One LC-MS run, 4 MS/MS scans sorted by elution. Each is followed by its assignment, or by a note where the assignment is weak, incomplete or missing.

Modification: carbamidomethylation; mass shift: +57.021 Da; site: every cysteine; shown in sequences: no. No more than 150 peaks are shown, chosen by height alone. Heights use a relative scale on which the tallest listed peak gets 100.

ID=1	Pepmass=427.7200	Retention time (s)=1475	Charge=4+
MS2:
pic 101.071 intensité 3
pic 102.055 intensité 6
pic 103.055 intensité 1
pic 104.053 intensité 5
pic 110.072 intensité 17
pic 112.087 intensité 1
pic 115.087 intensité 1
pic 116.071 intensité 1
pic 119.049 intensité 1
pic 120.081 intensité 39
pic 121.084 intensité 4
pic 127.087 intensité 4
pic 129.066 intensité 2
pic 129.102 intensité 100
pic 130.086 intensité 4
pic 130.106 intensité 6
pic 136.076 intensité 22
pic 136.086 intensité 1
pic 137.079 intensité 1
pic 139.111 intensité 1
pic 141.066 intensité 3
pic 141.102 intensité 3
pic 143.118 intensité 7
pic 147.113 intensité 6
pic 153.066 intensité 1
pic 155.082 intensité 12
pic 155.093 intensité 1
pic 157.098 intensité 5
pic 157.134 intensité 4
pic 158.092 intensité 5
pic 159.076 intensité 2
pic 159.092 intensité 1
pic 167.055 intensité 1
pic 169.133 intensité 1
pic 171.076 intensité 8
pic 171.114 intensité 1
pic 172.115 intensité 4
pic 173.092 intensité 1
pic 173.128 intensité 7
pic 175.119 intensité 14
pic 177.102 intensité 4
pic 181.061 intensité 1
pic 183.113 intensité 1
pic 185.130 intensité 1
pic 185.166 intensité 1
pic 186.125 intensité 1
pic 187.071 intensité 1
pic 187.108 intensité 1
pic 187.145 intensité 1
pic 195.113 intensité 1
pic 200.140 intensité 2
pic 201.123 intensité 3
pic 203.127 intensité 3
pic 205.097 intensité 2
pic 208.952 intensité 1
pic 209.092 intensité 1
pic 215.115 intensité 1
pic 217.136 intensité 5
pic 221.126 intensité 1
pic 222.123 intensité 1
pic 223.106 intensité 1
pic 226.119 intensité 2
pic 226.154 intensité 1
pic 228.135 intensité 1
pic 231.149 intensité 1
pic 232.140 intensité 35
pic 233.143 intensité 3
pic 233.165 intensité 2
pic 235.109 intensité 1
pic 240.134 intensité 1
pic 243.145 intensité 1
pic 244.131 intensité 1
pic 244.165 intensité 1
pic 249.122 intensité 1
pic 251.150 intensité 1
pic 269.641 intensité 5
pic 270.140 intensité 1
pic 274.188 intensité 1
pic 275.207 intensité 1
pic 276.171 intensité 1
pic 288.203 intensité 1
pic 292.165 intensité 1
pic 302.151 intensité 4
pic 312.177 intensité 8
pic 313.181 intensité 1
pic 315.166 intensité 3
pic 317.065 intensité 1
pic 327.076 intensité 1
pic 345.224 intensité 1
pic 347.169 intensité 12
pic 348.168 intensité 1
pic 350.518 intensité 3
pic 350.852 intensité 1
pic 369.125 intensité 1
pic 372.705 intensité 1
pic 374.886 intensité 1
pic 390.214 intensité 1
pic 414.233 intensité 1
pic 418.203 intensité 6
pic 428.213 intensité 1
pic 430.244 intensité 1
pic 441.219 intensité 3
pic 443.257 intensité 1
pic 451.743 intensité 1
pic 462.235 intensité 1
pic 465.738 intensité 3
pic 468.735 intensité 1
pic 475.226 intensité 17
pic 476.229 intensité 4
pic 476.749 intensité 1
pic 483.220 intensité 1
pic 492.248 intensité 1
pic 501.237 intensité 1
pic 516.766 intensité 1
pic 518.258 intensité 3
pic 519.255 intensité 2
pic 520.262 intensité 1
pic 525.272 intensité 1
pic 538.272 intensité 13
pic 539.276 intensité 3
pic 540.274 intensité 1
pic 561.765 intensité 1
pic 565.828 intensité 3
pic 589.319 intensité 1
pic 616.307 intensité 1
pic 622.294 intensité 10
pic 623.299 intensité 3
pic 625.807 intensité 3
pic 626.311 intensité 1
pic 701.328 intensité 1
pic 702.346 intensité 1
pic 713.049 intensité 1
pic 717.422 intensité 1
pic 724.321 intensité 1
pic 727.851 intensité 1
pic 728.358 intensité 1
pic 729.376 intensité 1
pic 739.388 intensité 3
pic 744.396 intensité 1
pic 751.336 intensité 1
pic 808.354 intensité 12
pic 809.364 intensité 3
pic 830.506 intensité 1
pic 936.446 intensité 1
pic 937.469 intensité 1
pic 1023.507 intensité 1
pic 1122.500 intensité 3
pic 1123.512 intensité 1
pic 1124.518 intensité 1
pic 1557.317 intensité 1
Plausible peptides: {"GVPGFKGEKGEFGADGR": "high"}
Monoisotopic mass: 1706.8376 Da
Explained intensity: 60%
Annotated peaks: 175.12 (y1); 232.14 (y2); 347.17 (y3); 418.20 (y4); 475.23 (y5); 622.29 (y6); 751.34 (y7); 808.35 (y8); 936.45 (y9); 468.74 (y9++); 1122.50 (y11); 561.77 (y11++); 625.81 (y12++); 727.85 (y14++); 157.10 (b2); 158.09 (y1-NH3); 215.12 (y2-NH3); 129.10 (a2); 226.15 (a3); 101.07 (internal GA-CO); 127.09 (internal PG-CO); 129.07 (internal GA); 155.08 (internal PG); 159.08 (internal GE-CO); 177.10 (internal GF-CO); 186.13 (internal KG); 187.07 (internal GE); 205.10 (internal GF); 276.17 (internal FK); 302.15 (internal PGF); 315.17 (internal KGE); 390.21 (internal GFKG); 430.24 (internal PGFK); 462.24 (internal FKGE); 616.31 (internal PGFKGE); 102.06 (imm. E); 112.09 (imm. R-NH3); 120.08 (imm. F); 121.08 (imm. F isotope); 130.11 (a2 isotope); 233.14 (y2 isotope); 476.23 (y5 isotope); 623.30 (y6 isotope); 626.31 (y12++ isotope); 728.36 (y14++ isotope); 809.36 (y8 isotope); 1123.51 (y11 isotope); 1124.52 (y11 2nd isotope)

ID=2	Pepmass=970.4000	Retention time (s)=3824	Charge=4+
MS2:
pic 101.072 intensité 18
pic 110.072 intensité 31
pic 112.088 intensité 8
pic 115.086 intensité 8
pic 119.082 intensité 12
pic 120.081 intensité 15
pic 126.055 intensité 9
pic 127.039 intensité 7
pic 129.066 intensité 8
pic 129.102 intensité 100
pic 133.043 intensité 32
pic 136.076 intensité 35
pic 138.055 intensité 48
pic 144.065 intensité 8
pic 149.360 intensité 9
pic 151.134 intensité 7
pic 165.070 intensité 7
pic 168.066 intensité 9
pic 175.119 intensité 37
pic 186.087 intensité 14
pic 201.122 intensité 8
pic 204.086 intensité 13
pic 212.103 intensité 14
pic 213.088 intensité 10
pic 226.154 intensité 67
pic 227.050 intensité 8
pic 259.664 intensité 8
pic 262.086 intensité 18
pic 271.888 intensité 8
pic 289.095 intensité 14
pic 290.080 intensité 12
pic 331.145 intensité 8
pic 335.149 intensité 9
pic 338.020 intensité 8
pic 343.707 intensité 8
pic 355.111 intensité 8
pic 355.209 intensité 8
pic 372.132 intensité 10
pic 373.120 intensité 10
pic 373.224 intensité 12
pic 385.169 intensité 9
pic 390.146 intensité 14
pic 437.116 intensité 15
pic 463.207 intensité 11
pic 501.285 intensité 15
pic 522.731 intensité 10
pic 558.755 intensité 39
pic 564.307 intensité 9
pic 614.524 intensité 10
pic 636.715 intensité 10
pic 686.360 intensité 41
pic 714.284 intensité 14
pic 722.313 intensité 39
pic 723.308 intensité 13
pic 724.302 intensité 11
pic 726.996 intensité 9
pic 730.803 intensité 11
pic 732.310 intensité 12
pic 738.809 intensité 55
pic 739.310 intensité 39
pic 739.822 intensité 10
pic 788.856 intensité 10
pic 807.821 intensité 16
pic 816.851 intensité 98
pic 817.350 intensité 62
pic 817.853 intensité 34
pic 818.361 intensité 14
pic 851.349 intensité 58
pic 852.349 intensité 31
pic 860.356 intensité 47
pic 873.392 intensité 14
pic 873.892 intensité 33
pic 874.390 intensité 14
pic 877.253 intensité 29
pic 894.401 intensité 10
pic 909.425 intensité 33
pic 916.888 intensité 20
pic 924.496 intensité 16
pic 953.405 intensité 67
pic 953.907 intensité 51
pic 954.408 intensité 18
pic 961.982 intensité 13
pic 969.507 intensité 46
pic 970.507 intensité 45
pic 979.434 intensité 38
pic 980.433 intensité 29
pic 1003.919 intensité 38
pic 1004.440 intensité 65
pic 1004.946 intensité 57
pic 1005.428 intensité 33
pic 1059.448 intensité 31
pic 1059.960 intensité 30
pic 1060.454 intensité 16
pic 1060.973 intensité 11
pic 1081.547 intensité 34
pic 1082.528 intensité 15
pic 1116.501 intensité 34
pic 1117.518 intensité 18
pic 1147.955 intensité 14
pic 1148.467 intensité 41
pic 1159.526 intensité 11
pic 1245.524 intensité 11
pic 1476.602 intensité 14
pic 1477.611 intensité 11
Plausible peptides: {"CTDPKFQGQTCEMCQTCLGVCAEHKECVQCR picked at isotope +1": "moderate", "CTDPKFQGQTCEMCQ[+0.9840]TCLGVCAEHKECVQCR": "very low"}
Annotated peaks (best match): 175.12 (y1); 335.15 (y2); 463.21 (y3); 722.31 (y5); 851.35 (y6); 979.43 (y7); 1116.50 (y8); 558.76 (y8++); 1245.52 (y9); 1476.60 (y11); 738.81 (y11++); 816.85 (y13++); 873.39 (y14++); 953.41 (y15++); 1003.92 (y16++); 262.09 (b2); 1059.45 (y17-NH3++); 732.31 (b6-NH3); 860.36 (b7-NH3); 522.73 (b9-H2O++); 133.04 (a1); 186.09 (internal QG); 213.09 (internal DP); 226.15 (internal PK); 289.10 (internal CQ); 290.08 (internal CE); 331.15 (internal CLG); 372.13 (internal QTC-H2O); 373.22 (internal PKF); 390.15 (internal QTC); 501.29 (internal PKFQ); 686.36 (internal PKFQGQ); 101.07 (imm. Q); 110.07 (imm. H); 112.09 (imm. R-NH3); 120.08 (imm. F); 739.31 (y11++ isotope); 817.35 (y13++ isotope); 817.85 (y13++ 2nd isotope); 818.36 (y13++ 3rd isotope); 852.35 (y6 isotope); 873.89 (y14++ isotope); 874.39 (y14++ 2nd isotope); 953.91 (y15++ isotope); 954.41 (y15++ 2nd isotope); 980.43 (y7 isotope); 1477.61 (y11 isotope)

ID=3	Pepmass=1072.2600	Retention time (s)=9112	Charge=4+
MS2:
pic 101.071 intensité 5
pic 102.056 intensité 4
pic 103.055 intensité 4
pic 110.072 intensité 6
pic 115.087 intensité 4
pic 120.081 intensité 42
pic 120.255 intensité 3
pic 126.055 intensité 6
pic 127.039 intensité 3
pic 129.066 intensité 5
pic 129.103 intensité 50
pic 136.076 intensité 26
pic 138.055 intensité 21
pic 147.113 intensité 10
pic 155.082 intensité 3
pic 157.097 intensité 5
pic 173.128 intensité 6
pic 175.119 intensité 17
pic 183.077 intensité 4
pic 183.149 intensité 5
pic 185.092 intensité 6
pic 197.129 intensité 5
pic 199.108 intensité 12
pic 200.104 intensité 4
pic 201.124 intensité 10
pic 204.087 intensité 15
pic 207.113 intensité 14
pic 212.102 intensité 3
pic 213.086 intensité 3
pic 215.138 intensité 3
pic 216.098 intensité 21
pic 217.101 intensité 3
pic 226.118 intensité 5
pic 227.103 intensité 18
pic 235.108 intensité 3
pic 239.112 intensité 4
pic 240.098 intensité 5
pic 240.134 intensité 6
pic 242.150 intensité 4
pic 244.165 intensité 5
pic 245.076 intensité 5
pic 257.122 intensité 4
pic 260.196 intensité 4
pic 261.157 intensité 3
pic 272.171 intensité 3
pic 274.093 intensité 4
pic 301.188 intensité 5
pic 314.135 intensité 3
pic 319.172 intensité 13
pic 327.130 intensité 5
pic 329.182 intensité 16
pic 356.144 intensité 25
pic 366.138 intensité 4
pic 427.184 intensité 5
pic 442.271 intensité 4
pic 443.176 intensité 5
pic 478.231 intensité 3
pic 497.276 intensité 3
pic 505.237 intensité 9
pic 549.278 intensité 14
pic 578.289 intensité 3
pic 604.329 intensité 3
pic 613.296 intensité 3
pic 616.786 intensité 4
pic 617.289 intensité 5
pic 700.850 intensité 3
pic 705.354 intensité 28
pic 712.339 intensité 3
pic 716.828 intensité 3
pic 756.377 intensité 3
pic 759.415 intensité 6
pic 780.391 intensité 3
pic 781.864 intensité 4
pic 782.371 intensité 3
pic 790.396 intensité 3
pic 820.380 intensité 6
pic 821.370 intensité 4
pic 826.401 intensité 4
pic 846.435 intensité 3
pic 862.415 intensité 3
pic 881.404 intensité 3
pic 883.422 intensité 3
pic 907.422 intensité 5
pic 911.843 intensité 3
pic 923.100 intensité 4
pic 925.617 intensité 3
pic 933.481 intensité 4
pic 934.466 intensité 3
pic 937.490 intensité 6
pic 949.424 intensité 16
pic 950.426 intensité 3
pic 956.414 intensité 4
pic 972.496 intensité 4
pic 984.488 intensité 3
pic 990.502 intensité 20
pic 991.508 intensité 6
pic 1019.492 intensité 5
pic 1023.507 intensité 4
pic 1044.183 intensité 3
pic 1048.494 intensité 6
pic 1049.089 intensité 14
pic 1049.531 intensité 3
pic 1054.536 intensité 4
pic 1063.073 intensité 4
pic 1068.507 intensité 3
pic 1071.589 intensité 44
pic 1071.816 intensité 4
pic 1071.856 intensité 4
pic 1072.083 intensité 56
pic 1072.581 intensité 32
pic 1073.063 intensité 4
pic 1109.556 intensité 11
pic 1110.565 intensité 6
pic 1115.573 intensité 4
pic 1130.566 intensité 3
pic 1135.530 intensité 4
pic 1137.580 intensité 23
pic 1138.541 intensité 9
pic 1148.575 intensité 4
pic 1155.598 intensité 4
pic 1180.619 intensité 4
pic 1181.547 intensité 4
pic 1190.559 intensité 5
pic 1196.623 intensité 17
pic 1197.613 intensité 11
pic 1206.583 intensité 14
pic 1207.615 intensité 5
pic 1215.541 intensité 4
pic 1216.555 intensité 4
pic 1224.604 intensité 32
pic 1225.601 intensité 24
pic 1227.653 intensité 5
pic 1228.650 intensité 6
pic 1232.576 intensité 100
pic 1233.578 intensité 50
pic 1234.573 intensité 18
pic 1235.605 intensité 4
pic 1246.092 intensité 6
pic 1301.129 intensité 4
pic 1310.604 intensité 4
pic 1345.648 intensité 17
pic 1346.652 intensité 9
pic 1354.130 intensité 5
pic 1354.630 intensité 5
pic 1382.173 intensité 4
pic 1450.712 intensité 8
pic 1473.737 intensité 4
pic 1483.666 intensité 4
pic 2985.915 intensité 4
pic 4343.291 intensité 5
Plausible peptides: {"SFGTRPLSSGFSPEEAQQQDEEFEKKIPSVEDSLGEGSR picked at isotope +1": "low", "SFGTRPLSSGFSPEEAQQQ[+0.9840]DEEFEKKIPSVEDSLGEGSR": "very low"}
Annotated peaks (best match): 175.12 (y1); 319.17 (y3); 505.24 (y5); 705.35 (y7); 820.38 (y8); 949.42 (y9); 1048.49 (y10); 1135.53 (y11); 1232.58 (y12); 616.79 (y12++); 1345.65 (y13); 235.11 (b2); 549.28 (b5); 759.42 (b7); 933.48 (b9); 990.50 (b10); 1137.58 (b11); 1224.60 (b12); 216.10 (y4-NH3++); 1215.54 (y12-NH3); 1181.55 (y21-NH3++); 972.50 (b10-H2O); 1206.58 (b12-H2O); 781.86 (b15-NH3++); 881.40 (b17-NH3++); 207.11 (a2); 157.10 (internal SP-CO); 173.13 (internal LS-CO); 185.09 (internal SP); 199.11 (internal PE-CO); 200.10 (internal AQ); 201.12 (internal LS); 227.10 (internal PE); 245.08 (internal DE); 314.14 (internal SPE); 356.14 (internal PEE); 427.18 (internal PEEA); 443.18 (internal SPEE); 101.07 (imm. Q); 102.06 (imm. E); 120.08 (imm. F); 617.29 (y12++ isotope); 782.37 (b15-NH3++ isotope); 950.43 (y9 isotope); 991.51 (b10 isotope); 1225.60 (b12 isotope); 1233.58 (y12 isotope); 1234.57 (y12 2nd isotope); 1346.65 (y13 isotope)

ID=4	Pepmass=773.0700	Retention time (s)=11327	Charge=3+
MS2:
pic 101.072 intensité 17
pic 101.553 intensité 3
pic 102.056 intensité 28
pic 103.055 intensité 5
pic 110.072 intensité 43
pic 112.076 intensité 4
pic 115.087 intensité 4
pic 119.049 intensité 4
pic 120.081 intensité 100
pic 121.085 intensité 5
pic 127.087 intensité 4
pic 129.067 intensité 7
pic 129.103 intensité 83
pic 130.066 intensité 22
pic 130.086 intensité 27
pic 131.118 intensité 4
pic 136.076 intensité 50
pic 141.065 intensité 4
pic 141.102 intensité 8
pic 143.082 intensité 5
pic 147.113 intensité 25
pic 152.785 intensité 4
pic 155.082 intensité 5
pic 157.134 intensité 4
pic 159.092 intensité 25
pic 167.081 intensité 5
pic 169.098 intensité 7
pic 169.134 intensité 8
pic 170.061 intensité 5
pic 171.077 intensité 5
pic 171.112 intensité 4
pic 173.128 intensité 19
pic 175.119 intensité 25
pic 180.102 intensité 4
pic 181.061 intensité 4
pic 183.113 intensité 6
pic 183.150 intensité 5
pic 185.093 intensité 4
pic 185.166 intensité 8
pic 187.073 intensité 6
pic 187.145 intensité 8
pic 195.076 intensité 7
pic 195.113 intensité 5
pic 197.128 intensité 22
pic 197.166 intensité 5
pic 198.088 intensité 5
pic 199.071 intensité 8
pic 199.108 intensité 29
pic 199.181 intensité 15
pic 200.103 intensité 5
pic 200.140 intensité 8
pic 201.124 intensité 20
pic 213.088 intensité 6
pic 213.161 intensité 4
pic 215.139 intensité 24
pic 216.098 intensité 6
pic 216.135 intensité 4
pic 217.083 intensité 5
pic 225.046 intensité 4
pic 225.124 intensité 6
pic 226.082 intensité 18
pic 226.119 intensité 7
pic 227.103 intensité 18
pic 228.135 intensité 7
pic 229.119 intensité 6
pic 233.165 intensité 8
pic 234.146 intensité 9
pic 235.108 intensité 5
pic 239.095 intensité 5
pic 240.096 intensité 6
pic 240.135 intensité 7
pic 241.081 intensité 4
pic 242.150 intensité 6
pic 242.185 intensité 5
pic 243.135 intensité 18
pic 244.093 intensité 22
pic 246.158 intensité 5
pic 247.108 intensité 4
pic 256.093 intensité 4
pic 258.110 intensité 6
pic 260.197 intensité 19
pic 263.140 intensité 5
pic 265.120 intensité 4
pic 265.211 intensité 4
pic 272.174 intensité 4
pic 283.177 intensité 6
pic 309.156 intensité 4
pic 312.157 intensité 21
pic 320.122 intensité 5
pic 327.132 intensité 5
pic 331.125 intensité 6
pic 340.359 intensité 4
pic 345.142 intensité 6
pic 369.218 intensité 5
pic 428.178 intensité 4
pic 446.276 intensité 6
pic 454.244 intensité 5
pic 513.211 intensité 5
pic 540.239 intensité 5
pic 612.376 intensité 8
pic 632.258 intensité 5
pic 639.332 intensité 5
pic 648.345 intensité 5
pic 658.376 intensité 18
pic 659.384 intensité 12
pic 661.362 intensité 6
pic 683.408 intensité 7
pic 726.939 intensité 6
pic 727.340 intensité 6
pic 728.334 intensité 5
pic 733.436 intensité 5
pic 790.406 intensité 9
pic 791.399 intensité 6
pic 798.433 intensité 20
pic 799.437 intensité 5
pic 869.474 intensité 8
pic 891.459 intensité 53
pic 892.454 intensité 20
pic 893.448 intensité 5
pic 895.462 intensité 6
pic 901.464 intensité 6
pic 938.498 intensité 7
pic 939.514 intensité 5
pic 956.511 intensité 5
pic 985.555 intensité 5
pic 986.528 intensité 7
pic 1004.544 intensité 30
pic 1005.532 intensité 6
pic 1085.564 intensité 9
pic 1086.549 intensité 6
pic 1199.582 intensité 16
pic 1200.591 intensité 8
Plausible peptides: {"KLQELADASEN[+0.9840]LLTENTWLK": "moderate", "KLQELADASENLLTENTWLK picked at isotope +1": "very low"}
Annotated peaks (best match): 147.11 (y1); 260.20 (y2); 446.28 (y3); 661.36 (y5); 790.41 (y6); 891.46 (y7); 1004.54 (y8); 242.19 (b2); 612.38 (b5); 683.41 (b6); 798.43 (b7); 869.47 (b8); 956.51 (b9); 1085.56 (b10); 129.10 (y1-H2O); 130.09 (y1-NH3); 986.53 (y8-H2O); 901.46 (y16-NH3++); 1086.55 (y19-NH3++); 938.50 (b9-H2O); 258.11 (internal ADA); 327.13 (internal TEN-H2O); 345.14 (internal TEN); 101.07 (imm. Q); 102.06 (imm. E); 159.09 (imm. W); 799.44 (b7 isotope)

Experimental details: The sample is from Homo sapiens. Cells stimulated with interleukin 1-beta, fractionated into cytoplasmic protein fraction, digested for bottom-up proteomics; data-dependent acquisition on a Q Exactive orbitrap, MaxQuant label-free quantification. Sample details: material: primary fibroblasts; treatment: interleukin 1-beta; extract: cytoplasmic fraction; method: Q Exactive, data-dependent, label-free. The digestion used trypsin. Fragmentation mode: HCD.